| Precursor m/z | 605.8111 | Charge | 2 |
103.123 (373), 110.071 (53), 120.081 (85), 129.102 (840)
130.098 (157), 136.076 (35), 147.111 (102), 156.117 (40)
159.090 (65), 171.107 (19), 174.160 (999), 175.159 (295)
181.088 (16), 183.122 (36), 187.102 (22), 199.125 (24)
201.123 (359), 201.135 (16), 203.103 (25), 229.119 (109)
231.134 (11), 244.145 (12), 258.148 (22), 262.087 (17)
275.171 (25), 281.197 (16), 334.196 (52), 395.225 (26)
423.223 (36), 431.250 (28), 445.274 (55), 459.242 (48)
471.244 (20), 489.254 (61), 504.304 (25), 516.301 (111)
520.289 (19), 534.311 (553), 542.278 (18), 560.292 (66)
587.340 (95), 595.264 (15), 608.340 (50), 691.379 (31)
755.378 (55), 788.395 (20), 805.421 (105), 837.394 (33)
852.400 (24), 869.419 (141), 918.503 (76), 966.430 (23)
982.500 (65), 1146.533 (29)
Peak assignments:
y1-H2O+	129.102
Imm-Y	136.076
y1+	147.111
a2+	201.123
b2+	229.119
y2-NH3+	258.148
y2+	275.171
y4+	445.274
y5+	608.340
y6-CH4SO+	691.379
y6+	755.378
y7-CH4SO+	805.421
y7-NH3+	852.400
y7+	869.419
y8-CH4SO+	918.503
y8+	982.500
Candidates, best first:
* DIINM(+15.99)YGLQK (confidence 99%)
Mods: oxidation on M5 | Molecular formula: C53H87N13O17S | Calculated mass: 1209.6064 Da | Intensity explained: 37% | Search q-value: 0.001 | Residues the ladder does not order: D1-I2, G7-L8

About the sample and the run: Enzyme used for proteolysis: trypsin.